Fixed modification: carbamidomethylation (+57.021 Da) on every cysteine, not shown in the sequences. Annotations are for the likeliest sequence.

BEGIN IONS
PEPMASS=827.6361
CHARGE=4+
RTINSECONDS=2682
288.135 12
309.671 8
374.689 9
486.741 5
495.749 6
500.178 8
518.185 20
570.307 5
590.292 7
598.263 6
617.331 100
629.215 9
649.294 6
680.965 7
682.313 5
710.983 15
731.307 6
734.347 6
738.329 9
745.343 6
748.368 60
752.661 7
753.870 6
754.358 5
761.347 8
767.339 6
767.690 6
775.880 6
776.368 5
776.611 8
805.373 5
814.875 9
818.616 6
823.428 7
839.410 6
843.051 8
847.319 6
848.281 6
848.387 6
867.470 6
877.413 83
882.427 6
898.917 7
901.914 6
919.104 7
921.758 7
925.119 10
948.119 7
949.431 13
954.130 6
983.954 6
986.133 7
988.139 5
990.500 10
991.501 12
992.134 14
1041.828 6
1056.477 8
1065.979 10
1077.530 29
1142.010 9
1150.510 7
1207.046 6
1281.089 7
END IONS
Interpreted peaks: 617.33 y5, 748.37 y6, 374.69 y6++, 877.41 y7, 990.50 y8, 495.75 y8++, 1077.53 y9, 754.36 y13++, 992.13 y26+++, 745.34 y13-H2O++, 518.19 b5-H2O, 1056.48 b19-H2O++, 1150.51 b21-H2O++, 1207.05 b22-H2O++, 991.50 y8 13C
Assignment: EGFN(deam)SEEASEVIHKEIEEATSLEMPMLEK
Assignment confidence: weak
Alternative assignments: EGFNSEEASEVIHKEIEEATSLEMPMLEK at M+1, very weak
A deamidated peptide is hard to tell from a heavier isotope of the unmodified one.

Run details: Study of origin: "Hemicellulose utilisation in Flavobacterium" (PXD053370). The sample derives from Flavobacterium sp. F52. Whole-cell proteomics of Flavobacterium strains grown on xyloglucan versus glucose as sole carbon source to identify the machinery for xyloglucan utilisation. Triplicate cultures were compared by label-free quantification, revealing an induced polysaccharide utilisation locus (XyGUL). Sample details: strain: DSM2064 (UW101); material: whole cells; medium: minimal A medium with glucose. Proteolysis: trypsin. Tandem mass spectra were obtained on Orbitrap Fusion.